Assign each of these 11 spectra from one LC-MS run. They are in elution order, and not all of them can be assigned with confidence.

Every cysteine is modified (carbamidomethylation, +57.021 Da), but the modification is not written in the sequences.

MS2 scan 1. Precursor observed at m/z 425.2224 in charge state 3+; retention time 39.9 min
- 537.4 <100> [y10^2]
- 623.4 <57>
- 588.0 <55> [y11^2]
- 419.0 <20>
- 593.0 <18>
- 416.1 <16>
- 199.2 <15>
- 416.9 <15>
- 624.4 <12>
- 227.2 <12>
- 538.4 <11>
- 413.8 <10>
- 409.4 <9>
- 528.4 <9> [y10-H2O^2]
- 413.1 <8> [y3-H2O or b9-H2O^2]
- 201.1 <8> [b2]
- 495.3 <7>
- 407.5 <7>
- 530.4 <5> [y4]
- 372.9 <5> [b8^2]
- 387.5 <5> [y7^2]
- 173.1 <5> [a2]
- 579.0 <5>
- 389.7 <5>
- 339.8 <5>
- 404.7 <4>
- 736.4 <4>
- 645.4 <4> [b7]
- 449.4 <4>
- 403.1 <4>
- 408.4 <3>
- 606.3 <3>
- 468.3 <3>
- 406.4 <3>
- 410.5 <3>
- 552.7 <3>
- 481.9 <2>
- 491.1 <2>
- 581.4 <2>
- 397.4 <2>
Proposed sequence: VTGQDGSVVHFK - secure
Monoisotopic mass: 1272.6463 Da
Error: -0.7 ppm
Measured neutral mass: 1272.645 Da
Order taken from the database: G3-D5, G6-S7, V9-K12

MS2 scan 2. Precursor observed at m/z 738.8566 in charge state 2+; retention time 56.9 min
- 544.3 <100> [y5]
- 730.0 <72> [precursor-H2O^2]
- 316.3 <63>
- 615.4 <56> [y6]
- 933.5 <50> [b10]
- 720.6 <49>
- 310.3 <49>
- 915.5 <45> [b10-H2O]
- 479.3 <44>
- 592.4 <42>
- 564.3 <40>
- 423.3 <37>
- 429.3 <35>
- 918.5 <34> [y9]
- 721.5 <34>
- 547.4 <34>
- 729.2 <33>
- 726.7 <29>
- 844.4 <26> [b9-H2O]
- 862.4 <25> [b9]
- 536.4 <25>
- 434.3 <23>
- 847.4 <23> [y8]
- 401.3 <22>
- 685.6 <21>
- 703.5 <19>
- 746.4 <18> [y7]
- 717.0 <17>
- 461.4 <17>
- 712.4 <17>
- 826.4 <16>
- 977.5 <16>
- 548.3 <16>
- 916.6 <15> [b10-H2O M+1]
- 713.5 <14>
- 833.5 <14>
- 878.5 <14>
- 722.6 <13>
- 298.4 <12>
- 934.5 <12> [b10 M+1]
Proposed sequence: TAADTVATMAPGNTR - probable
Monoisotopic mass: 1475.7038 Da
Error: -3.5 ppm
Measured neutral mass: 1475.699 Da
Order taken from the database: T1-V6, P11-R15

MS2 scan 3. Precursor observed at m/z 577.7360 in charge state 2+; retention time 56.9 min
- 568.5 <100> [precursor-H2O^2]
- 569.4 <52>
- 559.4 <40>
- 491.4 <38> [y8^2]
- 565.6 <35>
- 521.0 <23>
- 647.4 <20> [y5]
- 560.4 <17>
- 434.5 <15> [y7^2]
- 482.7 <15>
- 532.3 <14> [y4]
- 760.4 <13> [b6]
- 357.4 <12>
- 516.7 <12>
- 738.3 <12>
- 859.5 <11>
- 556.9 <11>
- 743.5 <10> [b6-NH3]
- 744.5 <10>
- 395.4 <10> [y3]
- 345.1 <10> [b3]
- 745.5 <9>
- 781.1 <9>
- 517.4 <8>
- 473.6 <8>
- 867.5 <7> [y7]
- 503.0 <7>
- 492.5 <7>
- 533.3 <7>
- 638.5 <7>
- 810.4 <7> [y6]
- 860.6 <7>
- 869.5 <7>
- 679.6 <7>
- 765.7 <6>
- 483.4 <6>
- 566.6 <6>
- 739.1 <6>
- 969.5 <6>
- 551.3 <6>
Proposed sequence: [+42.0106]-MNGYDHYGR - secure
Monoisotopic mass: 1153.4611 Da
Error: -3.2 ppm
Measured neutral mass: 1153.457 Da
Order taken from the database: Y7-R9

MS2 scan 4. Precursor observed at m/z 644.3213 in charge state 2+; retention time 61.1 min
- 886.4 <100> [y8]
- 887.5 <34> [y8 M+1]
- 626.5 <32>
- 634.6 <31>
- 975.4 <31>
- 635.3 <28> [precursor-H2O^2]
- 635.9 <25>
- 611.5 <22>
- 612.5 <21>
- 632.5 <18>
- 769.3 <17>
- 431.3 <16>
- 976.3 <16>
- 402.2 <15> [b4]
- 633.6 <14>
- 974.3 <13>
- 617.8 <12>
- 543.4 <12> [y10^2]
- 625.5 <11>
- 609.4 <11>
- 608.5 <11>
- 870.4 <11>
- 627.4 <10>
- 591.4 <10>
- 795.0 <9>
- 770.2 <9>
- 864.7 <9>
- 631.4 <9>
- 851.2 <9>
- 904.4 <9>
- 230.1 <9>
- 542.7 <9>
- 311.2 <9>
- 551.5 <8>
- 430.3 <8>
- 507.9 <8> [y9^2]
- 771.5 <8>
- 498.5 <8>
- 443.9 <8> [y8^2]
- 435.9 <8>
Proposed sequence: AMAQPDSGLEIR - probable
Monoisotopic mass: 1286.6289 Da
Error: -0.7 ppm
Measured neutral mass: 1286.628 Da
Order taken from the database: A1-M2, P5-R12

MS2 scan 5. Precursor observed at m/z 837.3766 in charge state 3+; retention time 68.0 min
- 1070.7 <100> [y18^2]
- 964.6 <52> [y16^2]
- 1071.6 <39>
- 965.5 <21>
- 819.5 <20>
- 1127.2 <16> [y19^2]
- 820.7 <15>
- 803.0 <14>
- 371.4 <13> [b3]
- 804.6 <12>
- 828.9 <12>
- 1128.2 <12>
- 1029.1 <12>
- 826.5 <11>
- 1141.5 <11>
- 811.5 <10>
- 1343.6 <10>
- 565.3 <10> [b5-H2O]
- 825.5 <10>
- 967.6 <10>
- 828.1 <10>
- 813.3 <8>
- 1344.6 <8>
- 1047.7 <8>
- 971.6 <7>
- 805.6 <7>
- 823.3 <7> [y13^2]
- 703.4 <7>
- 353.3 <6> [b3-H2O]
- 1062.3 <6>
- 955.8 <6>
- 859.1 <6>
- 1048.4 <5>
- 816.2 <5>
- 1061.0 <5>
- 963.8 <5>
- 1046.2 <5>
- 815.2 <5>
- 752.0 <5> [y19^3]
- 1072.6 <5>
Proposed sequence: EKIPDPDAEKPEDWDENEPEK - probable
Monoisotopic mass: 2509.1133 Da
Error: -2.1 ppm
Measured neutral mass: 2509.108 Da
Order taken from the database: E1-K2, P4-D5, P6-A8, E9-K21

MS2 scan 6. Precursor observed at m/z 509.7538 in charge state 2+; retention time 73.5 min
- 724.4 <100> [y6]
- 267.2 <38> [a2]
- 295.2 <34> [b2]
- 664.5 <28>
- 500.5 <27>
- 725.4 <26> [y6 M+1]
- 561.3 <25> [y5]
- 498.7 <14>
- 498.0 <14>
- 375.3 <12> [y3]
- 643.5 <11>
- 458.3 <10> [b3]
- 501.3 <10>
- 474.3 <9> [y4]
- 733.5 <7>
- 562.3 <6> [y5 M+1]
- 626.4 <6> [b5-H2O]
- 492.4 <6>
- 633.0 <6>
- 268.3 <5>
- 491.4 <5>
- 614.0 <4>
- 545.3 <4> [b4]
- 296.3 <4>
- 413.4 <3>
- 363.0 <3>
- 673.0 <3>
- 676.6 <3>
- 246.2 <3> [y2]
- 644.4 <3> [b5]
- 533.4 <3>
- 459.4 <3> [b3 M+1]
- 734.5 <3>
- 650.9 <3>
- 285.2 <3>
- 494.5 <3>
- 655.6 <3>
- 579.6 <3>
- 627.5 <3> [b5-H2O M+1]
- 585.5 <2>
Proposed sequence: FFYSVEAR - secure
Monoisotopic mass: 1017.4920 Da
Error: +1.0 ppm
Measured neutral mass: 1017.493 Da
Order taken from the database: A7-R8

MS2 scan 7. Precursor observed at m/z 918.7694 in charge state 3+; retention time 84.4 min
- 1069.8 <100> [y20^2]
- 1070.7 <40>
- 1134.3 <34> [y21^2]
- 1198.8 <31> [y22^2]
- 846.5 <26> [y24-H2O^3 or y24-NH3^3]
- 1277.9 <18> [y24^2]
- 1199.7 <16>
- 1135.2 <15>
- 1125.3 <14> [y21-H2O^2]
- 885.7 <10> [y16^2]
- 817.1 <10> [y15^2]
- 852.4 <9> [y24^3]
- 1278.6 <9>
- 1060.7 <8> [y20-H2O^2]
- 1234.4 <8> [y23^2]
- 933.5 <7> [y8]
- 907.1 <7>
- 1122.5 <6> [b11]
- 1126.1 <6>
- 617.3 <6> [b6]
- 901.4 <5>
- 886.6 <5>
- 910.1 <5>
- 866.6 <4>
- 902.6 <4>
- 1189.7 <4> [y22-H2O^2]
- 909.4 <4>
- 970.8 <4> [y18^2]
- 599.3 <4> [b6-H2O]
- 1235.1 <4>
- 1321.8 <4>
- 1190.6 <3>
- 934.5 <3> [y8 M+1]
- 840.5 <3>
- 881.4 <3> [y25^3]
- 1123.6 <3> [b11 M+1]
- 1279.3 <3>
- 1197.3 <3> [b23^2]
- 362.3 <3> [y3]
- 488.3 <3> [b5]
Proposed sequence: LSSAEEPTAVHPGETDTVEEVVDSQK - probable
Monoisotopic mass: 2753.2879 Da
Error: -0.6 ppm
Measured neutral mass: 2753.286 Da
Order taken from the database: P7-T8, A9-V10, P12-V18, E19-D23, S24-K26

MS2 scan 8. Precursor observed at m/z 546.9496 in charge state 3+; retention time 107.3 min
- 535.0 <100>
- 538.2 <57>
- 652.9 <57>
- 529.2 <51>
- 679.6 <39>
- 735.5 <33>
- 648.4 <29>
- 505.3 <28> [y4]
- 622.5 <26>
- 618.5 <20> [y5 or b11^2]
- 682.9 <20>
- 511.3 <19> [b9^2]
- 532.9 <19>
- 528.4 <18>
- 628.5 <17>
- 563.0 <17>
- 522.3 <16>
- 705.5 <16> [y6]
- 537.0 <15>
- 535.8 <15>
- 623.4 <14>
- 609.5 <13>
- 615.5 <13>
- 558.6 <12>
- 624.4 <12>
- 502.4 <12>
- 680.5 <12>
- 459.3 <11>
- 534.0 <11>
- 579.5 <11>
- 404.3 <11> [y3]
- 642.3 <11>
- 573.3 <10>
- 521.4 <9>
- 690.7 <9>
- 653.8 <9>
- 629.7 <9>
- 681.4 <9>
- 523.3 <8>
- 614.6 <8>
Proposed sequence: EYVNSDILSLTTQR - probable
Monoisotopic mass: 1637.8261 Da
Error: +0.6 ppm
Measured neutral mass: 1637.827 Da
Order taken from the database: E1-L8, T12-R14

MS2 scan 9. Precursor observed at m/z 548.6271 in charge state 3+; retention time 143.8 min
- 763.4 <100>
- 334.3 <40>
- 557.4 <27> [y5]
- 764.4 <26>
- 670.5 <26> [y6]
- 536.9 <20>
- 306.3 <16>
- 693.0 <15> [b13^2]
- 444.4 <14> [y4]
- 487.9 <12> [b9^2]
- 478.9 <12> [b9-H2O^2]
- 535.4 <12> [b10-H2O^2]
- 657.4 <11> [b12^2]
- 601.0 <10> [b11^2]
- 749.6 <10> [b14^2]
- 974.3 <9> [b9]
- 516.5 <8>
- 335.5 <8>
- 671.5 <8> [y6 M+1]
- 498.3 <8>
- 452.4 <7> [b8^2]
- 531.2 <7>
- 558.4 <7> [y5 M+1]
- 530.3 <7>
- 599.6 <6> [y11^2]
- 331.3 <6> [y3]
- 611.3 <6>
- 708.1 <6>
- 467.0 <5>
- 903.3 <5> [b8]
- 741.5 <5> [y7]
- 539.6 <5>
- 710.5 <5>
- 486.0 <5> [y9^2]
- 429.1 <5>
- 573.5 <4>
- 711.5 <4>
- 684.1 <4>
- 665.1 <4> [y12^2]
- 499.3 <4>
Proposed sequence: EGEMNLNDALLLAIK - secure
Monoisotopic mass: 1642.8600 Da
Error: -0.3 ppm
Measured neutral mass: 1642.859 Da
Order taken from the database: E1-E3, N5-L6, N7-D8

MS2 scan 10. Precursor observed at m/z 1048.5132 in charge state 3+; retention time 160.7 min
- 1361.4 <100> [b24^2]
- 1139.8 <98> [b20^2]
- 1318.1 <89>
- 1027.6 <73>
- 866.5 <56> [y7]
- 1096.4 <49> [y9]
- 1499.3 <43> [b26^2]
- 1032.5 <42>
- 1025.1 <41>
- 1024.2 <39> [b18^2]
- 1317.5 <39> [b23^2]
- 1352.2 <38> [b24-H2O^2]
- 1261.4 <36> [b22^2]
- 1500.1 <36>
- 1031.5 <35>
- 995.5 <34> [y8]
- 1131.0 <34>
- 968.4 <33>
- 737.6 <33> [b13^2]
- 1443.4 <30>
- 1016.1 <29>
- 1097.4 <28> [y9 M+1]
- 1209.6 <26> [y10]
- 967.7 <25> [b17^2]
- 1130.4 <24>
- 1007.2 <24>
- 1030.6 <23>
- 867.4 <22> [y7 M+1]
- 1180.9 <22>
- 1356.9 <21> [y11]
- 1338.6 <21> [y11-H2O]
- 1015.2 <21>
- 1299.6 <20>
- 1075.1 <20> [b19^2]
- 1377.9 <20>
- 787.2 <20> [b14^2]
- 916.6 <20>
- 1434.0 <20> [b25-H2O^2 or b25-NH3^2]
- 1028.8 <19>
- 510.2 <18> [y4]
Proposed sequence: HM[+15.9949]ITGDAEDILNFVSQFLTEDQLSYLK - probable
Monoisotopic mass: 3142.5169 Da
Error: +0.3 ppm
Measured neutral mass: 3142.518 Da
Order taken from the database: H1-F13, S15-Q16, D21-Q22, Y25-L26

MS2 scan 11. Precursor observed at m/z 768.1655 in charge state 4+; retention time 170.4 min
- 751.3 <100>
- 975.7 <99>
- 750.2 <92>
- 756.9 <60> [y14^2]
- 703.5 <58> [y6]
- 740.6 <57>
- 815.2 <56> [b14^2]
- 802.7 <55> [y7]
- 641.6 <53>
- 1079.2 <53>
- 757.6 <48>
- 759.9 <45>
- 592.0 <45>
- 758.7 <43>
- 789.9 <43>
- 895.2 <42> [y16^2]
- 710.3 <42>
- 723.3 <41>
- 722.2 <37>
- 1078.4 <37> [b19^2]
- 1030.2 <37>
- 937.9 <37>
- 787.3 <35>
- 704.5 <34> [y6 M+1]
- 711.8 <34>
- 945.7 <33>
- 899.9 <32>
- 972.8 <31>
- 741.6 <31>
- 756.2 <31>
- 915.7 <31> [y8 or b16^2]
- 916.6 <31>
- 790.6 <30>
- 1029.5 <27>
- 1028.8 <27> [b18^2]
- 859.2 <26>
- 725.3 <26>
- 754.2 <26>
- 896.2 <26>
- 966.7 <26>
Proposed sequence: FEDSQVFSELVYLASNLLVLVNDTIIK - uncertain
Measured neutral mass: 3068.633 Da

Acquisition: The sample analysed here came from Magallana gigas. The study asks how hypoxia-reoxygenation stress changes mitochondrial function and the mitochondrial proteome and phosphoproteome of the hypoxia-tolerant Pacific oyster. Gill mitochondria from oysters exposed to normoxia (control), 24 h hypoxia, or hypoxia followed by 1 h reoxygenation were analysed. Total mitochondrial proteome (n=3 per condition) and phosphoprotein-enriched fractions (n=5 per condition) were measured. The sample: material: gill mitochondria; extract: phosphoprotein-enriched mitochondrial proteins. Digestion enzyme: trypsin. Peptides were fragmented with CID. Low-resolution MS/MS; allow 0.5 m/z on fragment masses.